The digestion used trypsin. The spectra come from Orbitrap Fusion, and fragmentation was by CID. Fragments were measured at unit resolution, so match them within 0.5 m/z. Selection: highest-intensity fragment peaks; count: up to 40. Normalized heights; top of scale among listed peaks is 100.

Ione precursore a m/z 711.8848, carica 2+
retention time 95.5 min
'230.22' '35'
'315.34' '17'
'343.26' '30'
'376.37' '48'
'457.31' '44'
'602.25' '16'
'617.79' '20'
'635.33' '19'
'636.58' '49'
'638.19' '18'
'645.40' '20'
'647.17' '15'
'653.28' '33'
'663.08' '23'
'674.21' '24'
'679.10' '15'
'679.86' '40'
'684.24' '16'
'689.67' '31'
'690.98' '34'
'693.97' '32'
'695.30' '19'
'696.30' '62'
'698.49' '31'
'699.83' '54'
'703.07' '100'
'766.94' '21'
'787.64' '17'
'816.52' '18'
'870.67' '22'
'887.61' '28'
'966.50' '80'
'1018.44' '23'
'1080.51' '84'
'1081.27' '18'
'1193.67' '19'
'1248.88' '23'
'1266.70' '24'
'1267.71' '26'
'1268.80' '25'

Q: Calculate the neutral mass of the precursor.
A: It is 1421.755 Da, since (m/z − 1.00728) × 2 gives that value.

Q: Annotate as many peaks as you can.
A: y8 (966.50) | y9 +N (1080.51) | b1 +[+229.1629]-I (343.26) | b2 +N (457.31) | b4 +PV (653.28) | b5 +Y (816.52) | b6 +A (887.61) | b7 +M (1018.44) | b9 +TE (1248.88) | b4-H2O (635.33) | a1 (315.34) | precursor-H2O++ (703.07)

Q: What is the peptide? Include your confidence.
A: [+229.1629]-INPVYAMTER (prob. 0.99)

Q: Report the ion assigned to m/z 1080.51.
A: The ion y9 gives the peak at m/z 1080.51; it corresponds to the last 9 residues (NPVYAMTER), charge 1+.

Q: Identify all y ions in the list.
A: y8 and y9.